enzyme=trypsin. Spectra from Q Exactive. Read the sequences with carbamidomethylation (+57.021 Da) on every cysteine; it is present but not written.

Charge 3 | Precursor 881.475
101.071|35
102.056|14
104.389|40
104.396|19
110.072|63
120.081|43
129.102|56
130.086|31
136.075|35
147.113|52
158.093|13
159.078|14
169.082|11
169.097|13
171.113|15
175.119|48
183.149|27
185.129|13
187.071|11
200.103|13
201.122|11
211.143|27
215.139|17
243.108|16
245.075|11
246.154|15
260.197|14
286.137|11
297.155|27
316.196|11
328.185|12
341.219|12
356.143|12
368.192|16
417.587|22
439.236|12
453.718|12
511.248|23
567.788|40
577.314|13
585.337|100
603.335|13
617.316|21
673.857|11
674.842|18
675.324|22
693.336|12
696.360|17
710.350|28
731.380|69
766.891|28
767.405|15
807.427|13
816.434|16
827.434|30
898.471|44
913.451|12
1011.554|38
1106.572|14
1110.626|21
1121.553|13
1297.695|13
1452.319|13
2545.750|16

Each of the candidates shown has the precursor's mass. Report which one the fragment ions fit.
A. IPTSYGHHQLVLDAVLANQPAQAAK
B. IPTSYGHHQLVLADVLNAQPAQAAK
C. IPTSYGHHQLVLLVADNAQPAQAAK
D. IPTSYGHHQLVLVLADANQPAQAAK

IPTSYGHHQLVLDAVLANQPAQAAK, option A. Compare the matched b and y ions: 14 for A, 12 for B, 8 for C and 9 for D.

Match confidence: 99%
Labelled peaks:
  585.34 y6+
  731.38 b13++
  110.07 imm. H
  129.10 y1-H2O+
  147.11 y1+
  898.47 y9+
  567.79 b10++
  1011.55 y10+
  101.07 imm. Q
  136.08 imm. Y
  130.09 y1-NH3+
  827.43 y8+
  766.89 b14++
  211.14 b2+
  297.16 int QPA
  183.15 a2+
  511.25 b9++
  1110.63 y11+
  617.32 b11++
  696.36 y7-NH3+
  368.19 int PAQA
  243.11 int NQ
  816.43 b15++
  171.11 int AV
  159.08 int DA-CO
  200.10 int AQ
  807.43 b15-H2O++
  169.10 int PA
  185.13 int LA
  341.22 int QLV
  328.19 int VLD
  286.14 int PTS
  187.07 int DA
  673.86 b12++
  201.12 y2-NH3+